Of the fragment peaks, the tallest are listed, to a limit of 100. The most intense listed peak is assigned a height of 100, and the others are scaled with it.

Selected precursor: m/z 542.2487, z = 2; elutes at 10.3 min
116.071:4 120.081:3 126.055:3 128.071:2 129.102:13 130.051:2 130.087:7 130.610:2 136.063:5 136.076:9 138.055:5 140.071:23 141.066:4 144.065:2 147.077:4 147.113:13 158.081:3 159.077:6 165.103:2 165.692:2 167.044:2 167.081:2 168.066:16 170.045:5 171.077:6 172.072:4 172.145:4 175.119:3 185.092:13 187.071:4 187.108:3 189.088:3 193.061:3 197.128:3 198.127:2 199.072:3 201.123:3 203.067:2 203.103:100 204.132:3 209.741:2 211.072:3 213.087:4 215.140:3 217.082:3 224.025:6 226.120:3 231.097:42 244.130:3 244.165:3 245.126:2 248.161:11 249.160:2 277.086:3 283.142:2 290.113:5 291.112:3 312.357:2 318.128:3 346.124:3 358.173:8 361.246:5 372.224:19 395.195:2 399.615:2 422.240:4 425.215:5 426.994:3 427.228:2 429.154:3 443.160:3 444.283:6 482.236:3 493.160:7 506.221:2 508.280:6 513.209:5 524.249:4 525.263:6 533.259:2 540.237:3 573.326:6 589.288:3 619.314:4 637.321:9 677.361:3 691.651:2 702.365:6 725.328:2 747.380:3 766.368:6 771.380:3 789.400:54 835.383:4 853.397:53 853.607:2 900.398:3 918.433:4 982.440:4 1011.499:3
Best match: TESEEM[Oxidation]LTK [very high]
PTMs: oxidation on M6 | Elemental formula: C43H74N10O20S | Matched intensity: 56% | Bonds covered: 8 of 8 | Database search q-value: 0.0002 | Measured neutral mass: 1082.483 Da | Residues the ladder does not order: none
Fragment matches: 129.102 = y1-18, 130.087 = y1-17, 147.113 = y1, 189.088 = internal ES-28, 197.128 = internal LT-18, 199.072 = internal ES-18, 203.103 = a2, 213.087 = b2-18, 215.140 = internal LT, 217.082 = internal ES, 231.097 = b2, 248.161 = y2, 277.086 = internal EM[Oxidation], 318.128 = b3, 346.124 = internal ESE, 361.246 = y3, 444.283 = y4-64, 493.160 = internal SEEM[Oxidation], 508.280 = y4, 573.326 = y5-64, 619.314 = y5-18, 637.321 = y5, 702.365 = y6-64, 766.368 = y6, 789.400 = y7-64, 835.383 = y7-18, 853.397 = y7, 982.440 = y8

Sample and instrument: Peptides were generated by digestion with trypsin. Note that the data were acquired on Orbitrap Exploris 240 with HCD fragmentation.